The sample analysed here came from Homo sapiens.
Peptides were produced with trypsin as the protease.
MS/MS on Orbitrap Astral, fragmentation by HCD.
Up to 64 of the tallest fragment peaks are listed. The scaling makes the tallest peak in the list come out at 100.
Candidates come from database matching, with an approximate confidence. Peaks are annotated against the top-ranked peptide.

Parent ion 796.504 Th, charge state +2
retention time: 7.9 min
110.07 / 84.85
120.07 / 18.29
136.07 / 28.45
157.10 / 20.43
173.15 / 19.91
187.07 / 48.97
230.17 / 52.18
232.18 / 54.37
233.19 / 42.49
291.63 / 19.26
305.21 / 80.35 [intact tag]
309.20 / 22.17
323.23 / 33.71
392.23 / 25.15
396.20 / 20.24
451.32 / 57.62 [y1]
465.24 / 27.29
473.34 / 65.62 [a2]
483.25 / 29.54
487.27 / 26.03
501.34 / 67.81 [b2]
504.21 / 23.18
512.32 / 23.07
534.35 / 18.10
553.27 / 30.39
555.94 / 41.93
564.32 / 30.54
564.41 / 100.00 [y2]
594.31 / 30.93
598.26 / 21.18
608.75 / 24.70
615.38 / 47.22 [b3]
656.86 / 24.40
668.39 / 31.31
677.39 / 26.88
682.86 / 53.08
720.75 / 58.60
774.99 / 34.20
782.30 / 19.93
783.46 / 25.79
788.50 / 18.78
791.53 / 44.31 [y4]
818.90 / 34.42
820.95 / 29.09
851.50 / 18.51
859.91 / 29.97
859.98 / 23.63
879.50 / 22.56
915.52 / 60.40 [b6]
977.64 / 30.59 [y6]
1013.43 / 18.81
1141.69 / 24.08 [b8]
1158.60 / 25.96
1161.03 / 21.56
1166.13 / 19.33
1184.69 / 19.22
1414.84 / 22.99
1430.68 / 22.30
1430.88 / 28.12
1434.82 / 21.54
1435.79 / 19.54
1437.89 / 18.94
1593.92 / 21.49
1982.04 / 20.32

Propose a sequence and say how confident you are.
[TMTpro]-PVNSVNILK[TMTpro]
Assignment confidence: confident, 99%